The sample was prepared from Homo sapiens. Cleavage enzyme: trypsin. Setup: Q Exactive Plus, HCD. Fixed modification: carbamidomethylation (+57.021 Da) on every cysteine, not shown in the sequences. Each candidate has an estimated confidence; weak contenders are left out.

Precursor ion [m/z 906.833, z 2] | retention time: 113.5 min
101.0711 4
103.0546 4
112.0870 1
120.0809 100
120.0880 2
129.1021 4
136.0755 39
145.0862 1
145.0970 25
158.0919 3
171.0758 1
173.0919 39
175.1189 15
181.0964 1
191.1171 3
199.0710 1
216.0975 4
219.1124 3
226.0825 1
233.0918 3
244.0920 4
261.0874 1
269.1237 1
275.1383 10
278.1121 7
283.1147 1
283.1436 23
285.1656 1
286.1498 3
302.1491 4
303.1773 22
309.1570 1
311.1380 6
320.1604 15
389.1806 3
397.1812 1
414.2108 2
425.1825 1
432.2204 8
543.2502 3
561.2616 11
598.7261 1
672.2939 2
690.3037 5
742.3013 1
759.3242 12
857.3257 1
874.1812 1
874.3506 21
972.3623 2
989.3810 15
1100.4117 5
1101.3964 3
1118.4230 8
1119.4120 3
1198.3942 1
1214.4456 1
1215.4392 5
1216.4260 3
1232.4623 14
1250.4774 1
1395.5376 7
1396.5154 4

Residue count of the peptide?
14 residues in total.

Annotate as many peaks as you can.
120.0809 immonium F, 136.0755 immonium Y, 173.0919 b2, 145.0970 a2, 283.1436 internal-FY-CO, 303.1773 y2, 874.3506 y7-H3PO4, 175.1189 y1, 320.1604 b3, 989.3810 y8-H3PO4, 1232.4623 y10-H3PO4, 759.3242 y6-H3PO4, 561.2616 y4, 432.2204 y3, 1118.4230 y9-H3PO4, 1395.5376 y11-H3PO4, 278.1121 internal-YN, 311.1380 internal-FY, 690.3037 y5, 216.0975 internal-NE-CO, 244.0920 internal-NE, 101.0711 immonium Q, 302.1491 b3-H2O, 286.1498 y2-NH3, 191.1171 internal-AF-CO, 543.2502 y4-H2O, 158.0919 y1-NH3, 219.1124 internal-AF, 414.2108 y3-H2O, 672.2939 y5-H2O, 226.0825 internal-NE-H2O, 112.0870 immonium R-NH3, 1198.3942 y9-H2O, 425.1825 internal-FYN, 285.1656 y2-H2O

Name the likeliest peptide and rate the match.
TAFYNEDDS(ph)EEEQR 99%

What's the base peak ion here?
m/z 120.0809 is labelled immonium F, which refers to the immonium ion of phenylalanine.

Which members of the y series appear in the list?
y1, y2, y3, y4 and y5.

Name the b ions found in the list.
b2 and b3.